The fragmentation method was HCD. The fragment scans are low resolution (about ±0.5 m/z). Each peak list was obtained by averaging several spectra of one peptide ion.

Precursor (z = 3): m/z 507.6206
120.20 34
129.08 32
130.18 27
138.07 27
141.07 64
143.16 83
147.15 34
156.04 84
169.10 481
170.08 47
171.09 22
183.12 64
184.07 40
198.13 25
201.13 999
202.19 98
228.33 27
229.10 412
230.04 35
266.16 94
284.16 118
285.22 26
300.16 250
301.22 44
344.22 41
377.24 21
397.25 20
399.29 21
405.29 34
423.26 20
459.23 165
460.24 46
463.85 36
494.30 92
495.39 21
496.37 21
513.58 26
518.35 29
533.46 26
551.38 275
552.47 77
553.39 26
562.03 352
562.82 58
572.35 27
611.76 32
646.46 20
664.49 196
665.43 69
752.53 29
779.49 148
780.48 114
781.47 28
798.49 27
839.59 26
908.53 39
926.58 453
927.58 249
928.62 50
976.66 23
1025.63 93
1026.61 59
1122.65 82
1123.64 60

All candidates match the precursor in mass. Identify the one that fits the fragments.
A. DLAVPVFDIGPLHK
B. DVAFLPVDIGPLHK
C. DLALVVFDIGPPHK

The answer is A, DLAVPVFDIGPLHK. Matching b and y ions: 19 for A, 7 for B and 6 for C.

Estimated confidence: secure, 99%
Peak labels: {"Imm-F": 120.20, "y1": 147.15, "a2": 201.13, "b2": 229.10, "y2-H2O": 266.16, "y2": 284.16, "b3": 300.16, "y3": 397.25, "b4": 399.29, "y8²⁺": 463.85, "y4": 494.30, "y4 iso1": 495.39, "y5": 551.38, "y5 iso1": 552.47, "y10²⁺": 562.03, "y6-H2O": 646.46, "y6": 664.49, "y6 iso1": 665.43, "y7": 779.49, "y8-H2O": 908.53, "y8": 926.58, "y8 iso1": 927.58, "y9": 1025.63, "y9 iso1": 1026.61, "y10": 1122.65, "y10 iso1": 1123.64}